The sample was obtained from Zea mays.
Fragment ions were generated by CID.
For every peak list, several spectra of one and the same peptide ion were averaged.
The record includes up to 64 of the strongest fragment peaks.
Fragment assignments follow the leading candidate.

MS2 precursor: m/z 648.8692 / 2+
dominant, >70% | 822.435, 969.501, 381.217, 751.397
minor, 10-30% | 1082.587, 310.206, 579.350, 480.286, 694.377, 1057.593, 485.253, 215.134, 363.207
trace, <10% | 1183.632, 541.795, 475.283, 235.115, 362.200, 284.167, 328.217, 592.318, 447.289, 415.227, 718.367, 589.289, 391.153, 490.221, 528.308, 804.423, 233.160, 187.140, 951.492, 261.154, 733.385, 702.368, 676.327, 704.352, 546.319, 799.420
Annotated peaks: y2 284.167; y3 381.217; y4 480.286; y5 579.350; y6 694.377; y7 751.397; y8 822.435; y9 969.501; y9²⁺ 485.253; y10 1082.587; y10²⁺ 541.795; y11 1183.632; y11²⁺ 592.318; b2 215.134; b3 328.217; b4 475.283; b5 546.319; b7 718.367; y3-H2O 363.207; y7-H2O 733.385; y8-H2O 804.423; y9-H2O 951.492; b3-H2O 310.206; b5-H2O 528.308; b8-H2O 799.420; a2 187.140; a4 447.289; internal IF-CO 233.160; internal PH 235.115; internal IF 261.154; internal TIF 362.200; internal FAGD 391.153
Best candidate: ITIFAGDVVPHK (firm)
Theoretical neutral mass: 1295.7238 Da | Bond coverage: 10 of 11